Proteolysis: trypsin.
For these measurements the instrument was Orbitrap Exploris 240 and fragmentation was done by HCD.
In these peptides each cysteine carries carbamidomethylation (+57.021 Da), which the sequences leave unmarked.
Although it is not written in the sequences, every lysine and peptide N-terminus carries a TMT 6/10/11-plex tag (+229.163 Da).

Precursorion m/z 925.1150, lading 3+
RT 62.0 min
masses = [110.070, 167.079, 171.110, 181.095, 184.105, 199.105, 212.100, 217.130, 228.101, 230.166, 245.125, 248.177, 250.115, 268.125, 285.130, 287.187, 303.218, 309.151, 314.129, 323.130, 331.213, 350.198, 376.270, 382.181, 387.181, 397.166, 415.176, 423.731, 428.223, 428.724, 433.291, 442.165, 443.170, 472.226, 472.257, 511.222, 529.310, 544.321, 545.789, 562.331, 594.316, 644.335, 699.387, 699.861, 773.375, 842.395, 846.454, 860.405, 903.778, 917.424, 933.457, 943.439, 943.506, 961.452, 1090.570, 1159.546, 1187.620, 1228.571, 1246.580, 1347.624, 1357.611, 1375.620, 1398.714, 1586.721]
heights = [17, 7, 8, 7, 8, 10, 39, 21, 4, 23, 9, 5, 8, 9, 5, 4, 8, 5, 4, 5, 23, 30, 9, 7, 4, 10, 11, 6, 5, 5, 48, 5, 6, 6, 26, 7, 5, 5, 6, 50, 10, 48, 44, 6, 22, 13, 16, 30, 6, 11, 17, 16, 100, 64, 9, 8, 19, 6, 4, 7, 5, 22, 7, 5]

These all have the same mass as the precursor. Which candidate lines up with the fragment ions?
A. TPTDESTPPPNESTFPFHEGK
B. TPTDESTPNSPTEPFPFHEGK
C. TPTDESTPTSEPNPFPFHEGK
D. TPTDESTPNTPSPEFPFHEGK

C, that is, TPTDESTPTSEPNPFPFHEGK.

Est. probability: 99%
Fragment assignments: 943.51 y6+, 961.45 b7+, 562.33 y3+, 433.29 y2+, 644.34 b4+, 699.39 y4+, 212.10 internal-PN, 350.20 y4++, 860.41 b6+, 472.26 y6++, 331.21 b1+, 230.17 cleaved tag, 773.38 b5+, 1375.62 b11+, 217.13 internal-PF-CO, 1187.62 y8+, 110.07 H immonium, 933.46 a7+, 943.44 b7-H2O+, 846.45 y5+, 842.40 b6-H2O+, 415.18 internal-ESTP, 594.32 y8++, 199.11 internal-PT, 245.13 internal-PF, 1090.57 y7+, 376.27 y1+, 1159.55 b9+, 184.11 internal-PN-CO, 303.22 a1+, 171.11 internal-PT-CO, 511.22 internal-PFHE, 382.18 internal-PFH, 1347.62 a11+, 181.10 internal-PT-H2O, 1398.71 y10+, 423.73 y5++, 443.17 internal-PTDE, 699.86 y10++, 1228.57 b10-H2O+, 545.79 y7++, 1586.72 b13+, 1357.61 b11-H2O+, 544.32 y3-H2O+, 309.15 internal-PNP, 529.31 b3+, 285.13 internal-FH, 1246.58 b10+, 387.18 internal-STPT, 314.13 internal-PTD